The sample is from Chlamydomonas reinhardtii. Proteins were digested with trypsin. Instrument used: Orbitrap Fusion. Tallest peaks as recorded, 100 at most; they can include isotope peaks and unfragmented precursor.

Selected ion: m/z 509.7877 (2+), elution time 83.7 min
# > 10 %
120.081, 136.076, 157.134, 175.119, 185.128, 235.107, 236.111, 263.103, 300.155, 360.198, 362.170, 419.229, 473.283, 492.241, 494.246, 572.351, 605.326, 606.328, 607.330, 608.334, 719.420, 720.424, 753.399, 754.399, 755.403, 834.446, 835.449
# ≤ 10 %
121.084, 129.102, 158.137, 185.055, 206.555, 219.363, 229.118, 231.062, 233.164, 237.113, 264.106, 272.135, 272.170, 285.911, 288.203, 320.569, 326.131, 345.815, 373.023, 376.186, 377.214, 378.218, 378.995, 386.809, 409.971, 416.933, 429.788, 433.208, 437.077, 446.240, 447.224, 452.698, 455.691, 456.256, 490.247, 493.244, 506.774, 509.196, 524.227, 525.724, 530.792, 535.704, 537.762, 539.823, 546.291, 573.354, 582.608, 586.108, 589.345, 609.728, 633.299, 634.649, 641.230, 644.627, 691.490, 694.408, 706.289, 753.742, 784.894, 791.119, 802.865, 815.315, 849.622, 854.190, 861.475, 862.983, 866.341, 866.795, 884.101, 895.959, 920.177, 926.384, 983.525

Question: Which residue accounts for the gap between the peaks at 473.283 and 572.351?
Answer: A difference of 99.068 is observed; it matches valine (V), residue mass 99.068.

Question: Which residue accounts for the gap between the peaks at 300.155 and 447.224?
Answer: For a gap of 147.069, the match is phenylalanine (F), with residue mass 147.068.

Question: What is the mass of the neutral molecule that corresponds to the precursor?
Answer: In daltons, 1017.561, from (m/z − 1.00728) × 2.

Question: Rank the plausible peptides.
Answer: ALDFVLANR
Match confidence: 99%

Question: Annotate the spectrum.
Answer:
ion	m/z
F immonium	120.081
F immonium M+1	121.084
a2	157.134
a2 M+1	158.137
y1	175.119
b2	185.128
int(LD)	229.118
int(DF-28)	235.107
int(DF)	263.103
int(DF) M+1	264.106
y2-17	272.135
b3	300.155
y3	360.198
int(DFV)	362.170
int(LDF)	376.186
a4	419.229
b4	447.224
y4-17	456.256
y4	473.283
b5	546.291
y5	572.351
y5 M+1	573.354
y6	719.420
y6 M+1	720.424
y7	834.446
y7 M+1	835.449

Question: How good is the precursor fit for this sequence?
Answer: The theoretical m/z is 509.7876, which gives an error of +0.1 ppm.